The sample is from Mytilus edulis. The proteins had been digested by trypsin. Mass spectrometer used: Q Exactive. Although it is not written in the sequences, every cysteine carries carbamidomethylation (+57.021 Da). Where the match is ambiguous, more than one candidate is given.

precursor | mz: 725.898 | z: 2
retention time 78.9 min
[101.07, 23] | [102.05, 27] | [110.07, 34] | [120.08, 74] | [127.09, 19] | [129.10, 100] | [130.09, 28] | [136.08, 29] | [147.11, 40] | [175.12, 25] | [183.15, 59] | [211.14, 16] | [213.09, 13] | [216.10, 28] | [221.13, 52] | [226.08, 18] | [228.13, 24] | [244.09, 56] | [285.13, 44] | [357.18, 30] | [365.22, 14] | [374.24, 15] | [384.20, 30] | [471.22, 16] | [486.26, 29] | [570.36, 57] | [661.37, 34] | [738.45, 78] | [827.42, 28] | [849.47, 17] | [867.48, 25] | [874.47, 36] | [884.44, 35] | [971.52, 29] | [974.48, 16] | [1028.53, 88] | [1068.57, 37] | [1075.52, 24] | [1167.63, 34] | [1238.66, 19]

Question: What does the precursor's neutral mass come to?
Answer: 1449.781 Da, where the mass equals 2 times (m/z − 1.00728).

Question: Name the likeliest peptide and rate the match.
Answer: NELNIEPAPVLNK (confidence 99%)

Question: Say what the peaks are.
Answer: 147.11 (y1), 374.24 (y3), 570.36 (y5), 738.45 (y7), 244.09 (b2), 357.18 (b3), 471.22 (b4), 129.10 (y1-H2O), 130.09 (y1-NH3), 849.47 (y8-H2O), 226.08 (b2-H2O), 216.10 (a2), 365.22 (internal PAPV), 102.05 (Imm-E)
Likely interfering peptide: FHVAIGPISEPER [z=2] - 175.12 (y1), 285.13 (b2), 384.20 (b3), 827.42 (y7), 884.44 (y8), 1068.57 (y10), 1167.63 (y11)